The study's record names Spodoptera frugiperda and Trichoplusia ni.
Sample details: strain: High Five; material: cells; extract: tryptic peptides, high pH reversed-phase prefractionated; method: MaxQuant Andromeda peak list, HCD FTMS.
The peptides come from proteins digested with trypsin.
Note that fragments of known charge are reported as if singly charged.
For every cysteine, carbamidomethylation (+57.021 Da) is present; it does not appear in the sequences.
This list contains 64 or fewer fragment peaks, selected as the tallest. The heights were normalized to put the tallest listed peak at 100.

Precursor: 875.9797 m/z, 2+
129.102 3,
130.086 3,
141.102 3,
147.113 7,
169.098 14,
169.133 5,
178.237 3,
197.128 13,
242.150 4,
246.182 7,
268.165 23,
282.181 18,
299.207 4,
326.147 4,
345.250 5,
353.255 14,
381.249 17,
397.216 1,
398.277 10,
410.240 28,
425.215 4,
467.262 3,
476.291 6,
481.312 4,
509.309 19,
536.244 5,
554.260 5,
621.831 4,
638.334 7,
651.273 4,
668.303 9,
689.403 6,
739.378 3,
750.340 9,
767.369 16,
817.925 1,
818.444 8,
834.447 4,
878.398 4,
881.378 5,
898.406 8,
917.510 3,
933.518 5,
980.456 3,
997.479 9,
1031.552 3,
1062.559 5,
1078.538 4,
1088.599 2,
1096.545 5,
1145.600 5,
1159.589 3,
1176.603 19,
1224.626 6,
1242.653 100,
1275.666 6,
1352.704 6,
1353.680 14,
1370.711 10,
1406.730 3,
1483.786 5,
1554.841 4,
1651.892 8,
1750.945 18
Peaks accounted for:
129.102 → y1-H2O
130.086 → y1-NH3
141.102 → int(PA-CO)
147.113 → y1
169.098 → int(PA)
169.133 → a2
197.128 → b2
242.150 → int(LQ)
246.182 → y2
268.165 → b3
282.181 → int(PAL)
326.147 → int(PNN)
345.250 → y3
353.255 → a4
381.249 → b4
410.240 → int(PALQ)
425.215 → int(PNNV)
476.291 → y4
481.312 → a5
509.309 → b5
554.260 → int(PNNVE)
621.831 → y11 2+
668.303 → int(PNNVEN)
689.403 → y6
817.925 → y15-NH3 2+
818.444 → y7
834.447 → b8
917.510 → y8
933.518 → b9
1031.552 → y9
1062.559 → b10
1145.600 → y10
1176.603 → b11
1242.653 → y11
1275.666 → b12
1352.704 → y12-H2O
1353.680 → y12-NH3
1370.711 → y12
1483.786 → y13
1554.841 → y14
1651.892 → y15
1750.945 → precursor
ID: VPALQPNNVENVMVVK
Reliability: secure, 99%
Chemical formula: C77H131N21O23S; Calculated mass: 1749.9447 Da; Precursor error: +0.1 ppm; Bonds covered: 15 of 15; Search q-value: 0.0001; Source protein: Uncharacterized protein LOC113498285 (LOC113498285, A0A7E5W162); Precursor neutral mass: 1749.945 Da; Residues the ladder does not order: none